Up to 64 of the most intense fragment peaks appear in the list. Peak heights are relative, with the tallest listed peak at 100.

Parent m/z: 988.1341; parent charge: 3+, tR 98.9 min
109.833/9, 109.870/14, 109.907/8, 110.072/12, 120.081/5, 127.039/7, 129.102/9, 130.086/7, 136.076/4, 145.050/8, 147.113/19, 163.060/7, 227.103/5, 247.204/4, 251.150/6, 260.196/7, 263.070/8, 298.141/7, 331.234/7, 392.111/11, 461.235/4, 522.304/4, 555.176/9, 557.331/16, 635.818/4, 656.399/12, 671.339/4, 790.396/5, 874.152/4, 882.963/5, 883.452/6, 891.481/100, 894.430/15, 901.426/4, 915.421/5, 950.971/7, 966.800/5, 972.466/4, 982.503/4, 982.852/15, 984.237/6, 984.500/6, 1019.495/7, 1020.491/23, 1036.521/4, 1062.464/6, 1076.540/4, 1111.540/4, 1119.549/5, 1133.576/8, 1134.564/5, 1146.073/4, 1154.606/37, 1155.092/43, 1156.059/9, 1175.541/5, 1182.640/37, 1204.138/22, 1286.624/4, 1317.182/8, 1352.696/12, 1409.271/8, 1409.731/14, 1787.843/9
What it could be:
- M[+15.9949]DEYVASLHLPSFDAHLTELTDDQAK 0.99
Mods: oxidation on M1
Calculated mass: 2961.3702 Da
Protein: S-adenosylhomocysteine hydrolase-like protein 1 (Ahcyl1, Q80SW1)
Protein positions: 488-513
Taxon: Mus musculus
Neutral mass: 2961.380 Da
Residues the ladder does not order: M1-D2, S7-L8, P11-D14, T18-E19, L20-D22, D23-A25
Assigned peaks: 1155.092 [y21 2+]; 1020.491 [y9]; 147.113 [y1]; 894.430 [y16 2+]; 110.072 [immonium H]; 392.111 [b3]; 555.176 [b4]; 129.102 [y1-H2O]; 1787.843 [y16]; 1133.576 [y10]; 263.070 [b2]; 130.086 [y1-NH3]; 1019.495 [y18 2+]; 950.971 [y17 2+]; 1062.464 [b9]; 120.081 [immonium F]; 915.421 [b16 2+]; 966.800 [precursor-CH4SO 3+]; 1175.541 [b10]; 1119.549 [y20 2+]; 790.396 [y7]; 136.076 [immonium Y]; 671.339 [y12 2+]; 901.426 [y8-H2O]; 461.235 [y4]; 1111.540 [b10-CH4SO]; 1146.073 [y21-H2O 2+]; 635.818 [y11 2+]

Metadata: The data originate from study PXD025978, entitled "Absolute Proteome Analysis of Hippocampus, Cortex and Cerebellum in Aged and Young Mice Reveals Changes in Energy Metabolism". The sample derives from Mus musculus. Experimental condition: strain: C57BL/10J; extract: SDS lysate, MED FASP LysC and trypsin digest. The proteins underwent trypsin digestion. Fragmentation by HCD; spectra measured on Q Exactive HF.